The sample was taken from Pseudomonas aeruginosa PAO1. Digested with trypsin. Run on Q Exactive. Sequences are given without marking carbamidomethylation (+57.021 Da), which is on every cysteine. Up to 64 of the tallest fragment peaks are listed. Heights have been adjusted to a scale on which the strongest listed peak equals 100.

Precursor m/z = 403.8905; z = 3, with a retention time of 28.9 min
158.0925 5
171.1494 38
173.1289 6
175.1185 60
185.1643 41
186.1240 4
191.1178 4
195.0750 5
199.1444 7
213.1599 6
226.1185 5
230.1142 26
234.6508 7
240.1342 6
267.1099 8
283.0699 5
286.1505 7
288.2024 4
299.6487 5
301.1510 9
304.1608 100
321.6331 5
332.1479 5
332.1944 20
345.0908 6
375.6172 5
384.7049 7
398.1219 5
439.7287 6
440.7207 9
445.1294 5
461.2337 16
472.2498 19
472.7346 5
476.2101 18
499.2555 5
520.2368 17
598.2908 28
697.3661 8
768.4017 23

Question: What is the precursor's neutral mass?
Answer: Evaluating 3 × (m/z − 1.00728) gives 1208.650 Da.

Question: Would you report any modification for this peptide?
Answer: The answer is no.

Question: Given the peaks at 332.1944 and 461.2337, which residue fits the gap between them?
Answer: The residue matching the gap of 129.0393 is glutamate (E), residue mass 129.0426.

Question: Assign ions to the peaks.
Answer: 185.16 [a2]; 598.29 [y6]; 768.40 [y8]; 332.19 [y4]; 461.23 [y5]; 301.15 [int TQA]; 697.37 [y7]; 384.70 [y8^2]; 439.73 [y9-H2O^2]; 213.16 [b2]; 499.26 [y10^2]; 299.65 [y6^2]; 186.12 [y2-H2O]

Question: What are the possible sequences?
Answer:
1. IVTQAVHEAGGK 99%

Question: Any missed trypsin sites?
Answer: The peptide contains none.

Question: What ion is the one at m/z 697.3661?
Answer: The ion observed at m/z 697.3661 is y7. It represents the last 7 residues (VHEAGGK), charge 1+.

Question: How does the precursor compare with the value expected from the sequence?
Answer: Theoretical m/z 403.8911; mass error -1.4 ppm.